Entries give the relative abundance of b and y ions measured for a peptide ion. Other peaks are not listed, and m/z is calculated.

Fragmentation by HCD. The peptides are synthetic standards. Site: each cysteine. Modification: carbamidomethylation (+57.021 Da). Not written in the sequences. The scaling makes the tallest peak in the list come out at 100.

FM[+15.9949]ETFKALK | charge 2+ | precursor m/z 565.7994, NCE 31
mz:147.113 ab:36 [y1]
mz:260.197 ab:14 [y2]
mz:295.111 ab:30 [b2]
mz:331.234 ab:18 [y3]
mz:418.747 ab:1 [y7++]
mz:424.154 ab:10 [b3]
mz:436.205 ab:3 [b7++]
mz:459.329 ab:9 [y4]
mz:492.265 ab:35 [y8++]
mz:525.201 ab:6 [b4]
mz:606.397 ab:16 [y5]
mz:672.270 ab:3 [b5]
mz:707.445 ab:34 [y6]
mz:836.488 ab:100 [y7]
mz:871.402 ab:12 [b7]
mz:983.523 ab:13 [y8]
mz:984.486 ab:12 [b8]

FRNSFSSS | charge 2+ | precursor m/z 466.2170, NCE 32
mz:106.050 ab:84 [y1]
mz:193.082 ab:86 [y2]
mz:253.130 ab:6 [b4++]
mz:280.114 ab:7 [y3]
mz:370.180 ab:9 [b6++]
mz:418.220 ab:14 [b3]
mz:505.252 ab:69 [b4]
mz:652.320 ab:92 [b5]
mz:739.352 ab:100 [b6]
mz:826.384 ab:34 [b7]

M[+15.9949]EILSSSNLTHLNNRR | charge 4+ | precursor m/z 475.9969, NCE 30
mz:175.119 ab:11 [y1]
mz:270.488 ab:2 [y6+++]
mz:277.085 ab:26 [b2]
mz:304.170 ab:3 [y7+++]
mz:336.699 ab:3 [y5++]
mz:341.865 ab:4 [y8+++]
mz:390.169 ab:36 [b3]
mz:405.228 ab:24 [y6++]
mz:408.890 ab:4 [y10+++]
mz:437.901 ab:9 [y11+++]
mz:455.752 ab:89 [y7++]
mz:466.911 ab:4 [y12+++]
mz:503.253 ab:8 [b4]
mz:504.606 ab:2 [y13+++]
mz:512.294 ab:46 [y8++]
mz:569.315 ab:51 [y9++]
mz:612.831 ab:46 [y10++]
mz:656.347 ab:46 [y11++]
mz:672.390 ab:2 [y5]
mz:699.863 ab:100 [y12++]
mz:756.406 ab:20 [y13++]

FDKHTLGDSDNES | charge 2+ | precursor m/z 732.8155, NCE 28
mz:106.050 ab:3 [y1]
mz:235.092 ab:7 [y2]
mz:263.103 ab:6 [b2]
mz:349.135 ab:11 [y3]
mz:391.198 ab:4 [b3]
mz:457.722 ab:3 [b8++]
mz:464.162 ab:3 [y4]
mz:501.238 ab:3 [b9++]
mz:528.257 ab:6 [b4]
mz:551.194 ab:7 [y5]
mz:558.751 ab:20 [b10++]
mz:601.768 ab:19 [y11++]
mz:615.773 ab:51 [b11++]
mz:629.304 ab:17 [b5]
mz:659.281 ab:4 [y12++]
mz:680.294 ab:100 [b12++]
mz:723.243 ab:9 [y7]
mz:742.388 ab:22 [b6]
mz:799.410 ab:6 [b7]
mz:836.327 ab:7 [y8]
mz:914.437 ab:18 [b8]
mz:937.375 ab:4 [y9]
mz:1001.469 ab:5 [b9]
mz:1074.433 ab:5 [y10]
mz:1116.496 ab:18 [b10]
mz:1202.528 ab:2 [y11]
mz:1230.539 ab:12 [b11]
mz:1359.581 ab:1 [b12]

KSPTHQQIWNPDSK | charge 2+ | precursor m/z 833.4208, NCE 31
mz:147.113 ab:9 [y1]
mz:216.134 ab:17 [b2]
mz:234.145 ab:74 [y2]
mz:349.172 ab:9 [y3]
mz:446.225 ab:100 [y4]
mz:551.294 ab:13 [b5]
mz:553.791 ab:4 [b9++]
mz:560.267 ab:35 [y5]
mz:610.812 ab:17 [b10++]
mz:626.807 ab:22 [y10++]
mz:679.352 ab:9 [b6]
mz:716.852 ab:22 [b12++]
mz:725.857 ab:91 [y12++]
mz:746.347 ab:30 [y6]
mz:760.368 ab:22 [b13++]
mz:769.373 ab:57 [y13++]
mz:807.411 ab:22 [b7]
mz:859.431 ab:13 [y7]
mz:920.495 ab:22 [b8]
mz:987.489 ab:13 [y8]
mz:1106.574 ab:26 [b9]
mz:1115.548 ab:17 [y9]
mz:1220.617 ab:61 [b10]
mz:1252.607 ab:13 [y10]
mz:1432.697 ab:17 [b12]
mz:1450.707 ab:13 [y12]

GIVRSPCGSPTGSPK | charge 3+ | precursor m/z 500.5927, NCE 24
mz:171.113 ab:13 [b2]
mz:244.166 ab:3 [y2]
mz:270.181 ab:2 [b3]
mz:293.663 ab:22 [y6++]
mz:305.687 ab:2 [b6++]
mz:337.179 ab:3 [y7++]
mz:385.703 ab:6 [b7++]
mz:388.219 ab:2 [y4]
mz:414.213 ab:4 [b8++]
mz:426.282 ab:2 [b4]
mz:457.729 ab:13 [b9++]
mz:489.267 ab:3 [y5]
mz:494.232 ab:3 [y10++]
mz:513.314 ab:2 [b5]
mz:537.748 ab:2 [y11++]
mz:586.320 ab:42 [y6]
mz:615.798 ab:13 [y12++]
mz:628.806 ab:2 [b13++]
mz:665.333 ab:100 [y13++]
mz:673.352 ab:3 [y7]
mz:730.373 ab:13 [y8]
mz:770.398 ab:2 [b7]
mz:827.419 ab:5 [b8]
mz:914.451 ab:9 [b9]

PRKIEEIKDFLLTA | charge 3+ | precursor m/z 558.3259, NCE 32
mz:191.103 ab:100 [y2]
mz:254.161 ab:6 [b2]
mz:304.187 ab:3 [y3]
mz:312.695 ab:2 [b5++]
mz:377.216 ab:5 [b6++]
mz:382.256 ab:4 [b3]
mz:433.758 ab:7 [b7++]
mz:495.340 ab:5 [b4]
mz:497.806 ab:9 [b8++]
mz:555.319 ab:17 [b9++]
mz:564.339 ab:2 [y5]
mz:624.383 ab:9 [b5]
mz:628.854 ab:28 [b10++]
mz:679.366 ab:7 [y6]
mz:685.396 ab:100 [b11++]
mz:741.938 ab:62 [b12++]
mz:753.425 ab:16 [b6]
mz:792.461 ab:5 [b13++]
mz:866.509 ab:23 [b7]
mz:994.604 ab:10 [b8]
mz:1109.631 ab:5 [b9]

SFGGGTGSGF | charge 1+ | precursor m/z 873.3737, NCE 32
mz:166.086 ab:33 [y1]
mz:223.108 ab:69 [y2]
mz:235.108 ab:31 [b2]
mz:292.129 ab:37 [b3]
mz:310.140 ab:56 [y3]
mz:349.151 ab:100 [b4]
mz:367.161 ab:43 [y4]
mz:406.172 ab:13 [b5]
mz:468.209 ab:57 [y5]
mz:507.220 ab:68 [b6]
mz:525.230 ab:32 [y6]
mz:564.241 ab:41 [b7]
mz:582.252 ab:12 [y7]
mz:639.273 ab:48 [y8]
mz:651.273 ab:13 [b8]

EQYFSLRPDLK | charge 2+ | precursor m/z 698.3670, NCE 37
mz:147.113 ab:42 [y1]
mz:258.108 ab:71 [b2]
mz:260.197 ab:55 [y2]
mz:375.224 ab:4 [y3]
mz:421.172 ab:11 [b3]
mz:472.277 ab:19 [y4]
mz:488.285 ab:6 [y8++]
mz:569.816 ab:6 [y9++]
mz:628.378 ab:21 [y5]
mz:741.462 ab:27 [y6]
mz:828.494 ab:90 [y7]
mz:924.457 ab:8 [b7]
mz:975.562 ab:100 [y8]
mz:1136.537 ab:44 [b9]
mz:1138.625 ab:96 [y9]
mz:1249.621 ab:7 [b10]

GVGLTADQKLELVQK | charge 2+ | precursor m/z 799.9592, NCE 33
mz:147.113 ab:30 [y1]
mz:157.097 ab:30 [b2]
mz:214.119 ab:100 [b3]
mz:275.171 ab:60 [y2]
mz:327.203 ab:16 [b4]
mz:374.240 ab:32 [y3]
mz:428.250 ab:17 [b5]
mz:487.324 ab:36 [y4]
mz:493.306 ab:6 [y8++]
mz:499.287 ab:10 [b6]
mz:550.819 ab:7 [y9++]
mz:556.801 ab:4 [b11++]
mz:586.338 ab:12 [y10++]
mz:613.343 ab:4 [b12++]
mz:614.314 ab:15 [b7]
mz:616.366 ab:29 [y5]
mz:636.862 ab:45 [y11++]
mz:693.404 ab:15 [y12++]
mz:721.914 ab:48 [y13++]
mz:729.451 ab:37 [y6]
mz:742.373 ab:7 [b8]
mz:771.448 ab:9 [y14++]
mz:857.545 ab:28 [y7]
mz:870.468 ab:8 [b9]
mz:983.552 ab:13 [b10]
mz:985.604 ab:28 [y8]
mz:1100.631 ab:44 [y9]
mz:1112.595 ab:26 [b11]
mz:1171.668 ab:56 [y10]
mz:1225.679 ab:22 [b12]
mz:1272.716 ab:76 [y11]
mz:1324.747 ab:23 [b13]
mz:1385.800 ab:3 [y12]
mz:1442.821 ab:14 [y13]
mz:1452.806 ab:3 [b14]

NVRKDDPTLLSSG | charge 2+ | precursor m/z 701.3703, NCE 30
mz:163.071 ab:16 [y2]
mz:214.119 ab:8 [b2]
mz:250.103 ab:20 [y3]
mz:363.187 ab:12 [y4]
mz:370.220 ab:4 [b3]
mz:463.738 ab:20 [b8++]
mz:520.280 ab:100 [b9++]
mz:576.822 ab:68 [b10++]
mz:577.319 ab:40 [y6]
mz:613.342 ab:12 [b5]
mz:620.338 ab:36 [b11++]
mz:644.349 ab:8 [y12++]
mz:663.854 ab:20 [b12++]
mz:674.372 ab:20 [y7]
mz:728.369 ab:92 [b6]
mz:926.469 ab:12 [b8]
mz:1039.553 ab:32 [b9]
mz:1152.637 ab:16 [b10]

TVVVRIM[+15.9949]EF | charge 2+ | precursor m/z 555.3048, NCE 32
mz:166.086 ab:7 [y1]
mz:201.123 ab:44 [b2]
mz:300.192 ab:6 [b3]
mz:442.164 ab:2 [y3]
mz:455.247 ab:1 [y7++]
mz:555.361 ab:6 [b5]
mz:668.445 ab:2 [b6]
mz:711.349 ab:10 [y5]
mz:810.418 ab:33 [y6]
mz:815.481 ab:6 [b7]
mz:909.486 ab:100 [y7]
mz:944.523 ab:4 [b8]
mz:1008.555 ab:3 [y8]